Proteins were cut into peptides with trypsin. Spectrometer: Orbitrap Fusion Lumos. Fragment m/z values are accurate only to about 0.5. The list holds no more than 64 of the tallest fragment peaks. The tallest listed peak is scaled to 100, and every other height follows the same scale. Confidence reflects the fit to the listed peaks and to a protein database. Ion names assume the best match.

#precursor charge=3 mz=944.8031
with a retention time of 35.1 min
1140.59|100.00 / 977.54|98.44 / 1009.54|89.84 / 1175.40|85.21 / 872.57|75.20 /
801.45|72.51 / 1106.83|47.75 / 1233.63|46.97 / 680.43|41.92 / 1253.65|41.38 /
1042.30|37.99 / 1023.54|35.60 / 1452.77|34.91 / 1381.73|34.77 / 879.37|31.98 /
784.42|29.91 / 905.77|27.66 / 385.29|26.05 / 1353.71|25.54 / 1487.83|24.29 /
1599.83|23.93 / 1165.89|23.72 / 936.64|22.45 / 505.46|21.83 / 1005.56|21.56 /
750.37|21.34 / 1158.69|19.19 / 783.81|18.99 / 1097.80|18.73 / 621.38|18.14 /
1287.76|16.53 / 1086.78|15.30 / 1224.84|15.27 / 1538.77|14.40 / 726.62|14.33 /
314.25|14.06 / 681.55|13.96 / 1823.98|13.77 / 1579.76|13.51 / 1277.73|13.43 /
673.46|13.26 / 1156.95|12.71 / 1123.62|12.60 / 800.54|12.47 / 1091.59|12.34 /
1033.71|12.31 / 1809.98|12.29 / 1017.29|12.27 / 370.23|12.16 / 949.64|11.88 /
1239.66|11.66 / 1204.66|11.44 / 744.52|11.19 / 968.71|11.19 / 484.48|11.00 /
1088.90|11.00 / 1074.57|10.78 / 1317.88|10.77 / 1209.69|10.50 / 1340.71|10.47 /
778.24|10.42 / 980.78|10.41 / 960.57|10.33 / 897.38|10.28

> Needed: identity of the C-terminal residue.
R (arginine).

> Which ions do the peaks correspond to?
1140.59 -> y11 | 977.54 -> y19^2+ | 1009.54 -> y10 | 1175.40 -> y22^2+ | 872.57 -> y9 | 801.45 -> y8 | 1106.83 -> y21^2+ | 1233.63 -> b12 | 1253.65 -> y12 | 1042.30 -> y20^2+ | 1023.54 -> b10 | 1452.77 -> y14 | 1381.73 -> y13 | 879.37 -> b8 | 784.42 -> y8-NH3 | 905.77 -> y17^2+ | 385.29 -> b4 | 1599.83 -> y15 | 936.64 -> b9 | 505.46 -> y10^2+ | 1005.56 -> b10-H2O | 750.37 -> b7 | 783.81 -> y22^3+ | 1097.80 -> y21-H2O^2+ | 621.38 -> b6 | 1224.84 -> y23^2+ | 726.62 -> b14^2+ | 314.25 -> b3 | 1823.98 -> b17 | 1579.76 -> b15 | 673.46 -> y6 | 1123.62 -> y11-NH3 | 800.54 -> y15^2+ | 1809.98 -> y17 | 744.52 -> y7 | 968.71 -> y19-H2O^2+ | 1317.88 -> y25^2+

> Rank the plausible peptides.
VVDAVHEEGSPIFAQLMHAGAQAQGNR
Posterior probability: 99%

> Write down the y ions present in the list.
y6, y7, y8, y9, y10, y11, y12, y13, y14, y15, y17, y19, y20, y21, y22, y23 and y25.

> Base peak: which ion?
m/z 1140.59 corresponds to y11, i.e. the last 11 residues (MHAGAQAQGNR), charge 1+.

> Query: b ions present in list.
b3, b4, b6, b7, b8, b9, b10, b12, b14, b15 and b17.